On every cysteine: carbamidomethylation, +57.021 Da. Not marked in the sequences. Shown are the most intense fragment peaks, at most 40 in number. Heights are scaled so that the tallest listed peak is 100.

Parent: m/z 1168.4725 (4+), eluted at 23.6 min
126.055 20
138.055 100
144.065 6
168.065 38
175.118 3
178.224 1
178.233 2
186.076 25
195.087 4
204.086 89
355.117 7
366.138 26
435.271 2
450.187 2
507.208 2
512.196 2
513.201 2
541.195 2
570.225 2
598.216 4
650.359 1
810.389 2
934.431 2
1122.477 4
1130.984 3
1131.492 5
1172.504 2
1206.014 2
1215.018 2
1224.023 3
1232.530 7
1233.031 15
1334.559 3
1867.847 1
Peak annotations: 175.118 [y1], 435.271 [y3], 650.359 [y5], 810.389 [y6], 195.087 [b2], 355.117 [b3], 541.195 [b4], 598.216 [b5], 513.201 [a4], 570.225 [a5], 138.055 [ox HexNAc fragment], 144.065 [ox HexNAc fragment], 168.065 [ox HexNAc-2H2O], 186.076 [ox HexNAc-H2O], 204.086 [ox HexNAc], 366.138 [ox HexHexNAc], 512.196 [ox HexHexNAcFuc], 1130.984 [Y0²⁺], 1232.530 [Y1²⁺], 1131.492 [Y0²⁺+i], 1233.031 [Y1²⁺+i]
First choice: GHCWGPGPTQCVNCSQFLR, glycosylated (about 2409 Da of glycan, composition uncertain), taking the precursor as the M+1 isotope peak
ID confidence: highly likely
Not ruled out: -

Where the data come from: Sample origin: Homo sapiens. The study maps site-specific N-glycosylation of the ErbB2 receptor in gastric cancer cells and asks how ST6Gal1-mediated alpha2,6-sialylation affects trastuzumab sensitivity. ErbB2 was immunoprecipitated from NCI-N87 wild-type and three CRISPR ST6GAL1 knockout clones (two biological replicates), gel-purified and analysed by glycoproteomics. The sample: material: ErbB2 immunoprecipitate, gel band. Protease used: trypsin. Mass spectrometer Orbitrap Fusion, fragmentation HCD.